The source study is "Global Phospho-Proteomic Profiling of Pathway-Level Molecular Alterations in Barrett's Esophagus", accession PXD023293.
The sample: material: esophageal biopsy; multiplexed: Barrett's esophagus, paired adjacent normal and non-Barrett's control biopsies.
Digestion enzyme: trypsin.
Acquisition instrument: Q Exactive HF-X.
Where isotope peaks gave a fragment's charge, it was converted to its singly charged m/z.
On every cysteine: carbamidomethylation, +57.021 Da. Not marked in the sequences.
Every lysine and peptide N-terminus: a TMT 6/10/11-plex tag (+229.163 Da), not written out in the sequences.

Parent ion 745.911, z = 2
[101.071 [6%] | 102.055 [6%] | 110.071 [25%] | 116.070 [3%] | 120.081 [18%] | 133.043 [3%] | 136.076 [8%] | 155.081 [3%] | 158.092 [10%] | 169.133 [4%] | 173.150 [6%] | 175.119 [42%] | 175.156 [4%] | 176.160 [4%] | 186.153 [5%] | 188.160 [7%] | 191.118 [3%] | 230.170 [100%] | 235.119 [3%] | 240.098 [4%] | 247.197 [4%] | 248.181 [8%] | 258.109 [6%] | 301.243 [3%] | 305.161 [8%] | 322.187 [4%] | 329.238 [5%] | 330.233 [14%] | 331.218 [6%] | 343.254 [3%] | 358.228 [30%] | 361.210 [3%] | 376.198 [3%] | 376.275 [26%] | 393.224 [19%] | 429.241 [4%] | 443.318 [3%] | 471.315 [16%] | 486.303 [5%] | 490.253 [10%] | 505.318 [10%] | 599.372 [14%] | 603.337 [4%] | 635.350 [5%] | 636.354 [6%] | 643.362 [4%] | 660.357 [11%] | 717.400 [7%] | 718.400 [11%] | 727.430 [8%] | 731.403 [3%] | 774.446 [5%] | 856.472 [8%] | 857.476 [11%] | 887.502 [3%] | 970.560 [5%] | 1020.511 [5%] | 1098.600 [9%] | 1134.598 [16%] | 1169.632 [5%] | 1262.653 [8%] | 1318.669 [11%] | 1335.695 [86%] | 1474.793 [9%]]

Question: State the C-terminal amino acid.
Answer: Arginine, written R.

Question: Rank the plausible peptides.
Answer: QLQQELEAFR (99%)

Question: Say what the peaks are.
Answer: Q immonium = 101.071 | E immonium = 102.055 | F immonium = 120.081 | y1-NH3 = 158.092 | y1 = 175.119 | whole tag = 230.170 | y2-NH3 = 305.161 | y2 = 322.187 | a1 = 330.233 | b1 = 358.228 | y3-NH3 = 376.198 | y3 = 393.224 | a2 = 443.318 | b2 = 471.315 | b3 = 599.372 | y5 = 635.350 | b4 = 727.430 | b5 = 856.472 | y8 = 1020.511 | b7 = 1098.600 | b8 = 1169.632

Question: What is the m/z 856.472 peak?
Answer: m/z: 856.472 | Ion: b5 | Description: the first 5 residues (QLQQE), charge 1+